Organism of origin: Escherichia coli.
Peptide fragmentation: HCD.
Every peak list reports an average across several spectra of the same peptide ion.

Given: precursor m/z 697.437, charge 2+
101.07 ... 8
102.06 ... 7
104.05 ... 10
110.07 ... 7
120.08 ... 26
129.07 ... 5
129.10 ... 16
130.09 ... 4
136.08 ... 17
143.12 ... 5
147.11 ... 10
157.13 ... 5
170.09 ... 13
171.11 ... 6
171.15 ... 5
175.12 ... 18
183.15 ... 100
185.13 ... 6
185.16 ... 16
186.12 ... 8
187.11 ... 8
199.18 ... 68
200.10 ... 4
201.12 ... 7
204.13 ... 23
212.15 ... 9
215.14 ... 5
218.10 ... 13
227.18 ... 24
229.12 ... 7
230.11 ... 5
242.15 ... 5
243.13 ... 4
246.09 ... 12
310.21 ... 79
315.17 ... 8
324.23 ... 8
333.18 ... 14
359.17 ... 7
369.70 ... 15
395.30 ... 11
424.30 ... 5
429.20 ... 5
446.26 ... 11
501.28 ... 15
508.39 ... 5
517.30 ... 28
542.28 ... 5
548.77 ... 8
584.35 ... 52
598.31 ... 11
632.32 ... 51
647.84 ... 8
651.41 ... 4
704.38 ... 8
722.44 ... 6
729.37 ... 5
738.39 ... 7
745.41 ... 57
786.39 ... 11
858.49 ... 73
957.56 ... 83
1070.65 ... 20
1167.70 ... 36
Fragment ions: 147.11 y1+ +K, 204.13 y2+ +G, 333.18 y3+ +E, 446.26 y4+ +L, 517.30 y5+ +A, 632.32 y6+ +N[Deamidated], 745.41 y7+ +L, 858.49 y8+ +I, 957.56 y9+ +V, 1070.65 y10+ +L, 1167.70 y11+ +P, 584.35 y11++, 227.18 b2+ +LI, 324.23 b3+ +P, 129.10 y1-H2O+, 130.09 y1-NH3+, 186.12 y2-H2O+, 187.11 y2-NH3+, 315.17 y3-H2O+, 199.18 a2+, 157.13 int. AL-CO, 185.13 int. AL, 201.12 int. LN[Deamidated]-CO, 215.14 int. LE-CO, 229.12 int. LN[Deamidated], 243.13 int. LE, 310.21 int. PLV, 429.20 int. N[Deamidated]ALE, 651.41 int. PLVILN[Deamidated], 102.06 E immonium
Peptide matches:
* LIPLVILN[Deamidated]ALEGK | 0.99
Mods: deamidation on N8 | Explained intensity: 64% | From protein: dTDP-glucose 4,6-dehydratase 1 (rfbB, P37759) | Location: 207-219 | Order not shown by the fragments: none